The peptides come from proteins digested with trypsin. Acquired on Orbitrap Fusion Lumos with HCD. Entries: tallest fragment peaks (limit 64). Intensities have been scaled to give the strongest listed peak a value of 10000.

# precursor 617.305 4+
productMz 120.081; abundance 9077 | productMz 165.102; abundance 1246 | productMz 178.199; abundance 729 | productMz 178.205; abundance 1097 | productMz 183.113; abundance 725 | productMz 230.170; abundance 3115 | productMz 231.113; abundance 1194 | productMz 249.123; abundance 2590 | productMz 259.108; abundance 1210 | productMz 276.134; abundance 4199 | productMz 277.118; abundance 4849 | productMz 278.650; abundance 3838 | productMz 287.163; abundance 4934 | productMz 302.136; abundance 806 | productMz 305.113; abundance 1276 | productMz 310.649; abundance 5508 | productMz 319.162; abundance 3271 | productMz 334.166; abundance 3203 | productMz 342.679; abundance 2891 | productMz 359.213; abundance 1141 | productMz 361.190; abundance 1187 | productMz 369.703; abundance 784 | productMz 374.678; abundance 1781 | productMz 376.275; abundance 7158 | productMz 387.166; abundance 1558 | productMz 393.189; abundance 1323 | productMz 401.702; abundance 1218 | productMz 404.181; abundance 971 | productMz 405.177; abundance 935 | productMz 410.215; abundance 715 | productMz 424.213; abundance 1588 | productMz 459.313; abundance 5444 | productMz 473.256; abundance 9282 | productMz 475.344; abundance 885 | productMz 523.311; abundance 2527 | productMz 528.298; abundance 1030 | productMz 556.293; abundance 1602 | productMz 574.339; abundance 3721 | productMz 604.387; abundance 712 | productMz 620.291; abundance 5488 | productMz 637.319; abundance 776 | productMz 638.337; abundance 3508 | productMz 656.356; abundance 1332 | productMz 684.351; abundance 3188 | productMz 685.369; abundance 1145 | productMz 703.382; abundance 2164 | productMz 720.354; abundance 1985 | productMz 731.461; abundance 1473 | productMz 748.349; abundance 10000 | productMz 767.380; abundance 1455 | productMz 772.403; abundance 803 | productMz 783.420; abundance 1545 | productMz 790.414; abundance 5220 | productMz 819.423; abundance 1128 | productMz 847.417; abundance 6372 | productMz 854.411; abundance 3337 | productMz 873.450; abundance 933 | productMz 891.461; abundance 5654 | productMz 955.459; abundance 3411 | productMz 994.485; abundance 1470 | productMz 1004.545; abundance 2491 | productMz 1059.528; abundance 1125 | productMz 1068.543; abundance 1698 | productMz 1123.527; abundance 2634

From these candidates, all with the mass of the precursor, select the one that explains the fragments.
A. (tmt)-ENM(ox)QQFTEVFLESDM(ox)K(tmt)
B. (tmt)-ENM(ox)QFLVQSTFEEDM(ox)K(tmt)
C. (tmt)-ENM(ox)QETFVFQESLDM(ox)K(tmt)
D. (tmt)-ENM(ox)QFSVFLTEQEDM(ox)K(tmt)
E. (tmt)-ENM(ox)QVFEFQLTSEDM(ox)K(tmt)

Candidate E, (tmt)-ENM(ox)QVFEFQLTSEDM(ox)K(tmt).

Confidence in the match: 99%
Explained peaks: 748.35 [b4], 473.26 [b2], 120.08 [Imm-F], 376.28 [y1], 847.42 [b5], 891.46 [y6-CH4SO], 620.29 [b3], 459.31 [y2-CH4SO], 790.41 [y5-CH4SO], 574.34 [y3-CH4SO], 638.34 [y3], 955.46 [y6], 854.41 [y5], 684.35 [b4-CH4SO], 230.17 [cleaved tag], 1123.53 [b7], 523.31 [y2], 1004.55 [y7-CH4SO], 703.38 [y4-CH4SO], 720.35 [a4], 1068.54 [y7], 556.29 [b3-CH4SO], 387.17 [int. EFQ-H2O], 783.42 [b5-CH4SO], 994.49 [b6], 767.38 [y4], 359.21 [b1], 819.42 [a5], 1059.53 [b7-CH4SO], 405.18 [int. EFQ]